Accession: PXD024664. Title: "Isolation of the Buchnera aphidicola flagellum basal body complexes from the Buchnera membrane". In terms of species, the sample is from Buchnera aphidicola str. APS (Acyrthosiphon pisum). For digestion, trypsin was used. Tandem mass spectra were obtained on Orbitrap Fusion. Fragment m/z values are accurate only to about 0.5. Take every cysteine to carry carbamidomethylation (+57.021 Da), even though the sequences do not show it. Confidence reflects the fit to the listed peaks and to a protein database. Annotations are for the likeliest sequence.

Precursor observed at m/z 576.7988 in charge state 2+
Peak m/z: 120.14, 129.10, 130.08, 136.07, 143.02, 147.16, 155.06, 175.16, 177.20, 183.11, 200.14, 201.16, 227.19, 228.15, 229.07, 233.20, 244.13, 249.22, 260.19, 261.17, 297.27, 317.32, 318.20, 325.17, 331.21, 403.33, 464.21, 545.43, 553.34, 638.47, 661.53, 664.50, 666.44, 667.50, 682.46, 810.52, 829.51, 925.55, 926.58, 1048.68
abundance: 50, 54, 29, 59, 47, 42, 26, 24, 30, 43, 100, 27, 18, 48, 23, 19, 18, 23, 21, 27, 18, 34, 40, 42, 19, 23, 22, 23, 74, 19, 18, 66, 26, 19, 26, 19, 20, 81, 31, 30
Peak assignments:
  147.16 y1
  260.19 y2
  682.46 y6
  810.52 y7
  925.55 y8
  228.15 b2
  129.10 y1-H2O
  297.27 y5-H2O 2+
  325.17 b3-H2O
  200.14 a2
  136.07 Y immonium
  926.58 y8 isotope
Likeliest peptide: NLDQAYTSLK
ID confidence: 0.99
Mods: none
Molecular formula: C50H81N13O18
Error: +0.7 ppm
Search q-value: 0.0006
Source protein: Cysteine--tRNA ligase (cysS, P57558)
Protein positions: 308-317